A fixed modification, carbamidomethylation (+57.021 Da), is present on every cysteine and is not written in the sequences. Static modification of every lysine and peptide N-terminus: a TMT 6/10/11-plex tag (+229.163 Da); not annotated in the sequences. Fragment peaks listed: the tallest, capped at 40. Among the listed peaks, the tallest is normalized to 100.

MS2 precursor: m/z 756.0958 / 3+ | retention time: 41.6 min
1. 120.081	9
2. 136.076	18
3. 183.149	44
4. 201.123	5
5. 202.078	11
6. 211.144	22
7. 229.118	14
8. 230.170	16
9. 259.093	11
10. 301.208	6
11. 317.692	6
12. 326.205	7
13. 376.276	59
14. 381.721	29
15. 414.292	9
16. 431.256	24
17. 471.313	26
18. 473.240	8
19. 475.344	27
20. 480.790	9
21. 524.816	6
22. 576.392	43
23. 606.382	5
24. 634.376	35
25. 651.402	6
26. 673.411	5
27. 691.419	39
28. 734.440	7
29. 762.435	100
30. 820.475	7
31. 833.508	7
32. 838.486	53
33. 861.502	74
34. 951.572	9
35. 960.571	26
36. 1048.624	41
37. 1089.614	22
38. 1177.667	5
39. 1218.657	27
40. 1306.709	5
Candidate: ALGYQVVEEPIFDTVK
Conf.: 99%
Could also be: -
Modified residues: only the fixed ones
Chemical formula: C100[13C]8H170N20[15N]2O30
Monoisotopic mass: 2265.2662 Da
Explained intensity: 90%
Backbone bonds with an ion: 15 of 15
Measured neutral mass: 2265.266 Da
What each peak is: 376.276 -> y1, 475.344 -> y2, 576.392 -> y3, 691.419 -> y4, 838.486 -> y5, 951.572 -> y6, 1048.624 -> y7, 524.816 -> y7^2+, 1177.667 -> y8, 1306.709 -> y9, 301.208 -> b1, 414.292 -> b2, 471.313 -> b3, 634.376 -> b4, 762.435 -> b5, 861.502 -> b6, 960.571 -> b7, 1089.614 -> b8, 1218.657 -> b9, 673.411 -> y4-18, 820.475 -> y5-18, 606.382 -> a4, 734.440 -> a5, 833.508 -> a6, 183.149 -> internal PI-28, 201.123 -> internal TV, 211.144 -> internal PI, 229.118 -> internal VE, 259.093 -> internal EE, 473.240 -> internal PIFD, 120.081 -> imm. F, 136.076 -> imm. Y, 230.170 -> intact tag

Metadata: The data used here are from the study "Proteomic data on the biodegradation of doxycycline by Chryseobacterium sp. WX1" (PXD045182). Source species: Chryseobacterium sp. P567. Conditions of this sample: strain: WX1; material: cells; time: 24 h; medium: doxycycline degradation medium. Proteins were cut into peptides with trypsin. MS instrument: Orbitrap Exploris 480 | fragmentation: HCD.